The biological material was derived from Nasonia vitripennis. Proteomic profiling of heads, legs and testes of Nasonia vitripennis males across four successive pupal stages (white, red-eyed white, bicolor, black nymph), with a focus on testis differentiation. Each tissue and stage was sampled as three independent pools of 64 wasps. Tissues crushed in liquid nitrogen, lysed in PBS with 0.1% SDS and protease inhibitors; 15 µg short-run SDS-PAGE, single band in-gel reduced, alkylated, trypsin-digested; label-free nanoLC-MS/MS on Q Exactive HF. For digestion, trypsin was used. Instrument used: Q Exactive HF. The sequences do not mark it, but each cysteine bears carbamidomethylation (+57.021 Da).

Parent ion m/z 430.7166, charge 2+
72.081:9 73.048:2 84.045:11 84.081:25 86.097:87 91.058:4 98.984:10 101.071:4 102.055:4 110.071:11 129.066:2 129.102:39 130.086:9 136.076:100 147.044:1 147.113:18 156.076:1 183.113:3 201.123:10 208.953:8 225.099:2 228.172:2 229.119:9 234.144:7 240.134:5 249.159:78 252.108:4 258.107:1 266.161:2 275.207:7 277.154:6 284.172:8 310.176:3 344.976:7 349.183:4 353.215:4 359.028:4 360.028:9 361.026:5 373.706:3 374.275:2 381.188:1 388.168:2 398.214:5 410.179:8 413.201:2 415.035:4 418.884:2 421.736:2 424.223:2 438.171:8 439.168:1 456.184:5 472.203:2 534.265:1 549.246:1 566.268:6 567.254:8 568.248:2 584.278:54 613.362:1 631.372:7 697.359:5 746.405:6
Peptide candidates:
* YIGENHK 99%
Modifications: none | Calculated mass: 859.4188 Da | Mass error: -0.2 ppm | Matched intensity: 74% | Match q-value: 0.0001 | Measured neutral mass: 859.419 Da | Order not shown by the fragments: G3-E4
Assigned peaks: imm E-H2O 84.05, imm K-NH3 84.08, imm L/I 86.10, imm E 102.06, imm H 110.07, y1-H2O 129.10, y1-NH3 130.09, imm Y 136.08, y1 147.11, a2 249.16, int(NH) 252.11, y2-H2O 266.16, b2 277.15, y2 284.17, y6++ 349.18, y3-NH3 381.19, y3 398.21, int(GENH) 438.17, y5-H2O 566.27, y5-NH3 567.25, y5 584.28, y6 697.36